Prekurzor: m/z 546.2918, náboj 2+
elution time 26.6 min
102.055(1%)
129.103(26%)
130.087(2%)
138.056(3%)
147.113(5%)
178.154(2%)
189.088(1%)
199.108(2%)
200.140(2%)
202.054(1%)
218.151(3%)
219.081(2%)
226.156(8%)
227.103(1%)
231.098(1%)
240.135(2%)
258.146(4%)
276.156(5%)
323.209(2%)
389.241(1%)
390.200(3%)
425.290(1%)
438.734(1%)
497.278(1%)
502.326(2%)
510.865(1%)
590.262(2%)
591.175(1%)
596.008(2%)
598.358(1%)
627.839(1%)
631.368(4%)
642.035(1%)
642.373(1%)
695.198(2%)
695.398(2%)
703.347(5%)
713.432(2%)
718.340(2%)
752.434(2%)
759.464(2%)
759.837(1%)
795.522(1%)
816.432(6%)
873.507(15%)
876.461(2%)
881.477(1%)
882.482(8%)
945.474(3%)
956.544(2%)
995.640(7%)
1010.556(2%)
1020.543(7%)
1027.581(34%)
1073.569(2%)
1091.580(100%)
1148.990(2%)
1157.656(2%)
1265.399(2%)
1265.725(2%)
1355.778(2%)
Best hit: AM(+15.99)NKELIEK, probability 0.99
Formula: C46H82N12O16S
Share of listed intensity explained: 63%
Bonds covered: 8 of 8
Source protein: Desmoplakin (DSP, P15924)
Species: Homo sapiens
Observed mass: 1090.569 Da
Residues the ladder does not order: none
Fragment ions:
imm E: 102.055
y1-H2O: 129.103
y1-NH3: 130.087
y1: 147.113
b2: 219.081
y2-H2O: 258.146
y2: 276.156
y3: 389.241
y4: 502.326
b5: 590.262
y5: 631.368
b6: 703.347
b7-CH4SO: 752.434
y6: 759.464
b7: 816.432
y7: 873.507
b8-CH4SO: 881.477
b8: 945.474
y8-CH4SO: 956.544
y8: 1020.543
precursor: 1091.580

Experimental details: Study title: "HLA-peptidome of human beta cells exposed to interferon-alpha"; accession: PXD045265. Sample from Homo sapiens. Immunopeptidomics of the human ECN90 beta-cell line, resting or exposed to interferon-alpha, to see how the cytokine changes the HLA class I peptide repertoire. Only interferon-alpha-treated runs are present in this subset, with biological replicates split into odd and even HPLC fractions. Experimental condition: strain: ECN90 beta-cell line; material: pancreatic beta cells; treatment: interferon-alpha; fraction: even HPLC fractions pool. There was no protease digestion in this experiment. Spectrometer: Q Exactive HF.